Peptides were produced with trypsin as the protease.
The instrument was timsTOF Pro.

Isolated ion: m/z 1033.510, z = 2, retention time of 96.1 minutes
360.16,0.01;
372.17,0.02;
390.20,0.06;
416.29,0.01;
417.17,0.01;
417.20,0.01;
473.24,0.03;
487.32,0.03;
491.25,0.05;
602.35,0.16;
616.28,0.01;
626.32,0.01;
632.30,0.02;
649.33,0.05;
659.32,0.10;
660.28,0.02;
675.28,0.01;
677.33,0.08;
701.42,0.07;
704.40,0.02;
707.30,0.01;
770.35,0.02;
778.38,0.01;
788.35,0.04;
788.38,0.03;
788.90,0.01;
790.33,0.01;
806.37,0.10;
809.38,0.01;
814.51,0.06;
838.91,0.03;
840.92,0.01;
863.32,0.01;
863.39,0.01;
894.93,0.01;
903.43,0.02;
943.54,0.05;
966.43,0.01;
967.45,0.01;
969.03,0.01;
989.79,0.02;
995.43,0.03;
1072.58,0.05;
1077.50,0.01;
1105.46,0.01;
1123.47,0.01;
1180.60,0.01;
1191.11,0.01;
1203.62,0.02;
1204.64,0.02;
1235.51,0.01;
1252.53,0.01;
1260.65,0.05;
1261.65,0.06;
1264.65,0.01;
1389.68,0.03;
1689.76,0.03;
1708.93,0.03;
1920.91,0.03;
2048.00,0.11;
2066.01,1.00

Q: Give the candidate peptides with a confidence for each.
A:
1. FLETWEGMEELVDAGLVK (confidence 0.99)

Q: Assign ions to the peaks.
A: {"2066.01": "p", "602.35": "y6", "806.37": "b6", "659.32": "b5-H2O", "677.33": "b5", "701.42": "y7", "390.20": "b3", "1261.65": "y12+i", "814.51": "y8", "1072.58": "y10", "649.33": "a5", "943.54": "y9", "1260.65": "y12", "491.25": "b4", "788.35": "b6-H2O", "1389.68": "y13", "1689.76": "b15-H2O", "473.24": "b4-H2O", "487.32": "y5", "838.91": "y15^2", "788.38": "y14^2", "903.43": "y16^2", "1204.64": "y11+i", "1203.62": "y11", "372.17": "int EEL", "416.29": "y4", "1252.53": "b10", "894.93": "y16-NH3^2", "1105.46": "b9-H2O", "778.38": "a6", "863.39": "b7", "1123.47": "b9"}

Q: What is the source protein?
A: aldose reductase (A0A8C7PAM0, Oncorhynchus mykiss), residues 138 to 155; the same sequence is also encoded elsewhere (other genes: 10).

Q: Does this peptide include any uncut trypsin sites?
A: No, none.